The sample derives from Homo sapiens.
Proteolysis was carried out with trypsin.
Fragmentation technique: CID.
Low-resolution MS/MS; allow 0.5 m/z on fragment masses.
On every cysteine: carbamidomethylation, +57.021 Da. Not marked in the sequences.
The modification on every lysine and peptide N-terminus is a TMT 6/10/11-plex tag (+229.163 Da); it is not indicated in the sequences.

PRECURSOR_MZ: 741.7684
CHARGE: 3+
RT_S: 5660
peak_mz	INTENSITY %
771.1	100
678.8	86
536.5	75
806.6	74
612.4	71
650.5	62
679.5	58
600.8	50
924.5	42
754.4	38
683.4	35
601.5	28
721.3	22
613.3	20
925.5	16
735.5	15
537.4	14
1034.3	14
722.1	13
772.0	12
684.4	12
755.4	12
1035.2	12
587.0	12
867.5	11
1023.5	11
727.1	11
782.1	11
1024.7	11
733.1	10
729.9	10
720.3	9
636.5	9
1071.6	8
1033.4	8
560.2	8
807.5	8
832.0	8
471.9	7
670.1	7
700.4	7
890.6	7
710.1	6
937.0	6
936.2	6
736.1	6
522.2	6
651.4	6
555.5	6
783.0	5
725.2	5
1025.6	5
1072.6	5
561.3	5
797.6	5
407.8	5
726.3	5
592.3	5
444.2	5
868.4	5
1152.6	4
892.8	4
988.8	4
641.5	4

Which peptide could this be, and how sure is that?
1) KINQEEVGLAAPAPTAR	99%

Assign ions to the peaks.
407.8 b3++; 444.2 y4; 471.9 b4++; 536.5 b5++; 600.8 b6++; 612.4 y6; 613.3 y6 iso1; 650.5 b7++; 678.8 b8++; 683.4 y7; 684.4 y7 iso1; 700.4 b2; 735.5 b9++; 754.4 y8; 755.4 y8 iso1; 771.1 b10++; 806.6 b11++; 867.5 y9; 868.4 y9 iso1; 890.6 b13++; 924.5 y10; 925.5 y10 iso1; 1023.5 y11; 1071.6 b5; 1072.6 b5 iso1; 1152.6 y12

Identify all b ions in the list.
b2, b3, b4, b5, b6, b7, b8, b9, b10, b11 and b13.